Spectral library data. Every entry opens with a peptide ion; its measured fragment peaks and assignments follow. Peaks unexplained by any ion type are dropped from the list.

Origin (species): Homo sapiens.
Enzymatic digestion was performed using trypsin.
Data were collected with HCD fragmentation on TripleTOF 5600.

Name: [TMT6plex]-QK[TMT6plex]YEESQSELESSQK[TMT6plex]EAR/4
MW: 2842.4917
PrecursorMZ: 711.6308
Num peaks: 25
136.0754 9 imm Y
158.0922 9 y1-17
175.1188 33 y1
230.1704 100 intact tag
246.1564 40 y2
330.2344 12 a1
358.2336 20 b1
439.7806 8 b3(2+)
504.3037 23 b4(2+)
517.7962 10 y7(2+)
568.8237 21 b5(2+)
612.3415 13 b6(2+)
667.3655 5 b7-18(2+)
676.3690 13 b7(2+)
676.8711 14 b7(2+) 13C
719.8857 9 b8(2+)
720.3901 11 b8(2+) 13C
775.4091 6 b9-18(2+)
784.4095 14 b9(2+)
1034.5857 9 y7
1163.6251 8 y8
1276.7070 5 y9
1277.7178 6 y9 13C
1492.7900 5 y11
1493.7832 5 y11 13C
Assignment confidence: 0.99

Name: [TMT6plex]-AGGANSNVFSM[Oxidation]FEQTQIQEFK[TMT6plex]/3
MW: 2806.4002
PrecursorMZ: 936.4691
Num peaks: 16
120.0807 27 imm F
230.1703 100 intact tag
301.2063 7 b1
358.2268 5 b2
376.2769 30 y1
458.2917 7 a4
486.2885 8 b4
523.3450 9 y2
572.3367 5 a5
600.3264 9 b5
780.4443 8 y4
801.4070 34 b7
900.4797 9 b8
1047.5552 9 b9
1116.5603 6 b10-18
1134.5634 7 b10
Assignment confidence: 0.90

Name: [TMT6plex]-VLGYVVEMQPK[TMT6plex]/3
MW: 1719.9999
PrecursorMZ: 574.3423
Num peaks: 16
136.0760 27 imm Y
230.1710 56 intact tag
237.1689 8 y2(2+)
301.2456 5 a1
329.2401 15 b1
376.2776 38 y1
442.3250 9 b2
473.3308 100 y2
499.3464 30 b3
584.3633 12 y3-17
634.4153 20 a4
662.4107 74 b4
733.4824 10 a5
761.4788 67 b5
860.5464 20 b6
989.5891 17 b7
Assignment confidence: 0.99